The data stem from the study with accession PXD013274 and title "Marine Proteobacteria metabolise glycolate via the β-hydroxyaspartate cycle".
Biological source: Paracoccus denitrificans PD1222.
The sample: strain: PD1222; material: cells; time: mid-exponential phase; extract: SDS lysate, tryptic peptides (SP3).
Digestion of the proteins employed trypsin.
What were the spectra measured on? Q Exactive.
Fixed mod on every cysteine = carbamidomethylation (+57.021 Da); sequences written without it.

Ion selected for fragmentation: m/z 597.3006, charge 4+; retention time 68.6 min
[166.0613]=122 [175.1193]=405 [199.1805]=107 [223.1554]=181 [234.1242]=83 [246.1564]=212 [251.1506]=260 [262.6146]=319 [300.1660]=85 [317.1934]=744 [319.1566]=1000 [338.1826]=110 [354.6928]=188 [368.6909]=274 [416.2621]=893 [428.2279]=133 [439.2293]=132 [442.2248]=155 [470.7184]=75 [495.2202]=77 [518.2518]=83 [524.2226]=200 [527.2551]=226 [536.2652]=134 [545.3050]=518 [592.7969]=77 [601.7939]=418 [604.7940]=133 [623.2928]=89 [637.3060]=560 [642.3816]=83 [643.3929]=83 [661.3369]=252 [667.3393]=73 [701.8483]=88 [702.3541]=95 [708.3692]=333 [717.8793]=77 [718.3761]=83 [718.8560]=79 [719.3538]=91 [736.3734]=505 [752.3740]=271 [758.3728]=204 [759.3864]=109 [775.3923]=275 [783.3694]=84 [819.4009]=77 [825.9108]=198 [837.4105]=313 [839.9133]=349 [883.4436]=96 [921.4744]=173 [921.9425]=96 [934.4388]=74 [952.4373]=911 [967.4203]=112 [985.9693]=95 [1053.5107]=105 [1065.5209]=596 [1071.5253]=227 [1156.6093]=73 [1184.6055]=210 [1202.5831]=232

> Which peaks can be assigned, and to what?
175.1193	y1
246.1564	y2
317.1934	y3
416.2621	y4
545.3050	y5
708.3692	y6
837.4105	y7
952.4373	y8
1065.5209	y9
1202.5831	y10
601.7939	y10^2
439.2293	y11^3
701.8483	y12^2
752.3740	y13^2
825.9108	y14^2
758.3728	y19^3
251.1506	b2
637.3060	b5
319.1566	b5^2
736.3734	b6
368.6909	b6^2
883.4436	b7
442.2248	b7^2
1071.5253	b9
536.2652	b9^2
1184.6055	b10
661.3369	b11^2
717.8793	b12^2
775.3923	b13^2
839.9133	b14^2
985.9693	b16^2
300.1660	y3-NH3
819.4009	y7-H2O
719.3538	b6-NH3
1053.5107	b9-H2O
527.2551	b9-H2O^2
223.1554	a2
1156.6093	a10
338.1826	internal SIH
495.2202	internal HIDE
524.2226	internal HRDD
702.3541	y12^2 M+1
718.3761	b12^2 M+1

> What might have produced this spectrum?
IHRDDVFTSIHIDEYEVAAR
How sure: high